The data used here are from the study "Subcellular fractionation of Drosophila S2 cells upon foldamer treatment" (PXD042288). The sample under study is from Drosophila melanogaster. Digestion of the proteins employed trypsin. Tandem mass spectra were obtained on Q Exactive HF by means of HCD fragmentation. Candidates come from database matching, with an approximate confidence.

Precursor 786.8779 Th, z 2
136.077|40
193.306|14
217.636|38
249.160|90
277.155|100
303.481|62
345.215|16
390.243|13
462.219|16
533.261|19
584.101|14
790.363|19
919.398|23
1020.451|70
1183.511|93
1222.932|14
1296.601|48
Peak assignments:
136.077: immonium Y
249.160: a2+
277.155: b2+
390.243: b3+
462.219: y4+
533.261: y5+
790.363: y7+
919.398: y8+
1020.451: y9+
1183.511: y10+
1296.601: y11+
Match: IYIYTEEQAEGEK (0.99)
Mass error: +3.6 ppm | Share of listed intensity explained: 77% | Bonds covered: 7 of 12 | Protein match: KIF-binding protein (CG14043, Q9VMX1) | Neutral mass: 1571.741 Da | Stretches of unproven order: I1-Y2, E7-Q8, E10-K13